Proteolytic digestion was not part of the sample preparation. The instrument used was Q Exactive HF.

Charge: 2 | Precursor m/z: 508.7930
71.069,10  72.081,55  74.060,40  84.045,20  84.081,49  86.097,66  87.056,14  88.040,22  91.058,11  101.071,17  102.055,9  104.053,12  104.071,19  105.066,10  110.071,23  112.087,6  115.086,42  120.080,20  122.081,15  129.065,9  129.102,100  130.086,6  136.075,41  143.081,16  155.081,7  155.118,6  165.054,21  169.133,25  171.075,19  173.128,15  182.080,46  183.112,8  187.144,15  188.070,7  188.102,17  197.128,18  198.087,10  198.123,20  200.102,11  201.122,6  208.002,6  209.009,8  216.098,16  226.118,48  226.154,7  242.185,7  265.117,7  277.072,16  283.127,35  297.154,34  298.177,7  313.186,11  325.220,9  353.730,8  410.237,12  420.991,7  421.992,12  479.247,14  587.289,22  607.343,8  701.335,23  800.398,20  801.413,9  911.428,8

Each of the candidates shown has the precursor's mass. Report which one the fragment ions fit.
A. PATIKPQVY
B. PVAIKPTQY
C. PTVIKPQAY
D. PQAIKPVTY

D

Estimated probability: 0.99
What each peak is: 86.10 imm L/I, 72.08 imm V, 84.08 imm K-NH3, 226.12 b(2), 182.08 y(1), 136.08 imm Y, 74.06 imm T, 283.13 y(2), 297.15 b(3), 198.12 a(2), 84.05 imm Q-NH3, 101.07 imm Q, 479.25 y(4), 410.24 b(4), 313.19 internal QAI, 325.22 internal KPV, 607.34 y(5), 265.12 y(2)-H2O, 298.18 internal PVT